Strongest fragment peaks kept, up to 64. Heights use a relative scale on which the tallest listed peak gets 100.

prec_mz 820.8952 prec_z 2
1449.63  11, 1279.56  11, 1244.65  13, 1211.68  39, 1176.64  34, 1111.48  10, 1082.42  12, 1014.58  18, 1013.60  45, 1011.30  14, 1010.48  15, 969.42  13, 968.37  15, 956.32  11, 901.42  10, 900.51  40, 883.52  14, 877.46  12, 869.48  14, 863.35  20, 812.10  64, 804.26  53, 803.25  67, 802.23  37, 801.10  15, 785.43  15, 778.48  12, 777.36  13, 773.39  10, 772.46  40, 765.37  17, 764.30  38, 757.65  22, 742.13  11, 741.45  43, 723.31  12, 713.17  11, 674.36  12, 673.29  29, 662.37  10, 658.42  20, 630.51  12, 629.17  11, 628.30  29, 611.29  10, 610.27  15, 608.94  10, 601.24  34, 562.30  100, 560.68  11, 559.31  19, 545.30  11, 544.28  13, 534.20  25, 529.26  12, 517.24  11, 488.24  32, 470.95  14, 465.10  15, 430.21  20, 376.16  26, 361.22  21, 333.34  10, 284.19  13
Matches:
1) [+27.9949]-HGNQYIQVNEPWK (75%)
Fragment assignments: y2 +WK (333.34), y3 +P (430.21), y4 +E (559.31), y5 +N (673.29), y6 +V (772.46), y7 +Q (900.51), y8 +I (1013.60), y9 +Y (1176.64), b4 (465.10), b5 +Y (628.30), b6 +I (741.45), b7 +Q (869.48), b8 +V (968.37), b9 +N (1082.42), b10 +E (1211.68), y7-NH3 (883.52), b5-H2O (610.27), b6-H2O (723.31), prec-H2O 2+ (812.10), b5 iso1 (629.17), y5 iso1 (674.36), y6 iso1 (773.39), y7 iso1 (901.42), y8 iso1 (1014.58)

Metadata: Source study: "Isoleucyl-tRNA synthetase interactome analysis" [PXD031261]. The sample was obtained from Homo sapiens. Sample conditions: strain: HEK293T; material: cells; extract: anti-Flag affinity purification eluate, in-gel tryptic digest. Enzyme used for proteolysis: trypsin. The instrument was Orbitrap Fusion Lumos, and the fragmentation method was CID. Expect fragment mass errors of up to 0.5 m/z.